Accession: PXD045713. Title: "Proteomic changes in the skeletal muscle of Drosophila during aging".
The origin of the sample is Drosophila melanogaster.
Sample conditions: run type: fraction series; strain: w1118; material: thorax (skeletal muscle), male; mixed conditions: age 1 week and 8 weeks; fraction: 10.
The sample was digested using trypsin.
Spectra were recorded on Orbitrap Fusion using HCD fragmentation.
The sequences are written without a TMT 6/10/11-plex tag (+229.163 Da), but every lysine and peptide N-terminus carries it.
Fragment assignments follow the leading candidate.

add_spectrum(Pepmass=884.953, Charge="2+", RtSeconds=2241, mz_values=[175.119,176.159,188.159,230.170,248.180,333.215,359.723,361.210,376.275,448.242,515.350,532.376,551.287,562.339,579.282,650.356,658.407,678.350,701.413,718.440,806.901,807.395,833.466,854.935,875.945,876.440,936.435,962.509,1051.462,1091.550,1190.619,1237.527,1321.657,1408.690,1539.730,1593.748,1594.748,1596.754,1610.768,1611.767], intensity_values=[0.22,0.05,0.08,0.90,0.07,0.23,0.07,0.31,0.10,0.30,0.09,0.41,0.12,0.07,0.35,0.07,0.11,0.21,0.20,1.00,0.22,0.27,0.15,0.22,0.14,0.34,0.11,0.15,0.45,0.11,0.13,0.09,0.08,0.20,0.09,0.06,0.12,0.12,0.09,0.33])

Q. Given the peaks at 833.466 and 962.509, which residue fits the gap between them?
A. Observed 129.043, residue mass 129.043, matched to glutamate (E).

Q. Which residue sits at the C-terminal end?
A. Arginine, written R.

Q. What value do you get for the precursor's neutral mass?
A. It comes to 1767.891 Da, via (m/z − 1.00728) × 2.

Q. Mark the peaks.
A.
718.440 y4
230.170 intact tag
1051.462 b7
532.376 y2
579.282 b3
876.440 p-NH3^2+
361.210 b1
448.242 b2
807.395 b5
333.215 a1
175.119 y1
678.350 b4
701.413 y4-NH3
1408.690 y10
833.466 y5
962.509 y6
875.945 p-H2O^2+
1190.619 y8
551.287 a3
936.435 b6
1091.550 y7
1237.527 b9
515.350 y2-NH3
1321.657 y9
650.356 a4

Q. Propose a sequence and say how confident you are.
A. MSMVEEDGEKR
Probability correct: 0.99

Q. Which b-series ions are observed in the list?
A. b1, b2, b3, b4, b5, b6, b7 and b9.

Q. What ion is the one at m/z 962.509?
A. For m/z 962.509, the assignment is y6: the last 6 residues (EDGEKR), charge 1+.